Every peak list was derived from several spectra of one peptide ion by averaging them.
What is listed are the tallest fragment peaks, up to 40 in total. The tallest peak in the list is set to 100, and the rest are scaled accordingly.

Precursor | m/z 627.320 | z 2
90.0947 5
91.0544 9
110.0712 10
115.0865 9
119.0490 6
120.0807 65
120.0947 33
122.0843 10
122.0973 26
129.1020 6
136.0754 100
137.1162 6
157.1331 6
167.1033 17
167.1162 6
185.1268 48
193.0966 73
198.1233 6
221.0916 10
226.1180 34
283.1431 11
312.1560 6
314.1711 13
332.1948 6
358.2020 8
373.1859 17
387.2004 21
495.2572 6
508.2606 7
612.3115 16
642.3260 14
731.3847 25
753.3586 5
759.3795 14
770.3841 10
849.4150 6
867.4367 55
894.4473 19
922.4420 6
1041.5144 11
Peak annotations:
185.13  y1 +R[Label:13C(6)15N(4)]
332.19  y2 +F
495.26  y3 +Y
642.33  y4 +F
770.38  y5 +Q
867.44  y6 +P
221.09  b2 +GY
387.20  b3 +R[Label:13C(6)15N(4)]
612.31  b5 +PQ
759.38  b6 +F
922.44  b7 +Y
167.12  y1-H2O
753.36  y5-NH3
193.10  a2
731.38  a6
894.45  a7
198.12  PQ-CO internal
226.12  PQ internal
373.19  PQF internal
120.08  imm F
136.08  imm Y
Sequence: GYR[Label:13C(6)15N(4)]PQFYFR[Label:13C(6)15N(4)]
Confidence: secure
Formula: C48[13C]12H80N8[15N]8O13; Calculated monoisotopic mass: 1252.6256 Da; Bonds covered: 7 of 8; Residues the ladder does not order: G1-Y2

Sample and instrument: This one is from Escherichia coli. Fragmentation was done with HCD.